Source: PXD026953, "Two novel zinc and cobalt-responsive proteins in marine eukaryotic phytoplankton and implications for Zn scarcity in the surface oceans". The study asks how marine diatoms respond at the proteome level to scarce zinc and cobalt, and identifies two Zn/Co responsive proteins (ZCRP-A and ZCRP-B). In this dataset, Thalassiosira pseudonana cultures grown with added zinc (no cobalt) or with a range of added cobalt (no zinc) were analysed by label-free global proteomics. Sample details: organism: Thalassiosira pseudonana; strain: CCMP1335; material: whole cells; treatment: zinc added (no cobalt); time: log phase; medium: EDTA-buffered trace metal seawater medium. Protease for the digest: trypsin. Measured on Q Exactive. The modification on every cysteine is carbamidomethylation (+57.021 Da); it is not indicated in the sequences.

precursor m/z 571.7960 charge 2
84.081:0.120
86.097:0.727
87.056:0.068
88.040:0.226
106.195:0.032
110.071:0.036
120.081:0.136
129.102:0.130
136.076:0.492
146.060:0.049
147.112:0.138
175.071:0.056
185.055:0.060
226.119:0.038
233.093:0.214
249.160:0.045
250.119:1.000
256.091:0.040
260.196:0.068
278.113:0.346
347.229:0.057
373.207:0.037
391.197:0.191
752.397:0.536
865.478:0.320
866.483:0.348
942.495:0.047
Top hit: NYLGSNFSLK
Probability correct: 0.99
Theoretical neutral mass: 1141.5768 Da
Precursor error: +0.6 ppm
Share of listed intensity explained: 84%
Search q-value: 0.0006
Protein match: 60S ribosomal protein L6 (RL6, B8CBR7)
Peak assignments: 84.081 = Imm-K-NH3; 86.097 = Imm-L/I; 87.056 = a1; 120.081 = Imm-F; 129.102 = y1-H2O; 136.076 = Imm-Y; 147.112 = y1; 250.119 = a2; 260.196 = y2; 278.113 = b2; 347.229 = y3; 391.197 = b3; 752.397 = y7; 865.478 = y8; 866.483 = y8 isotope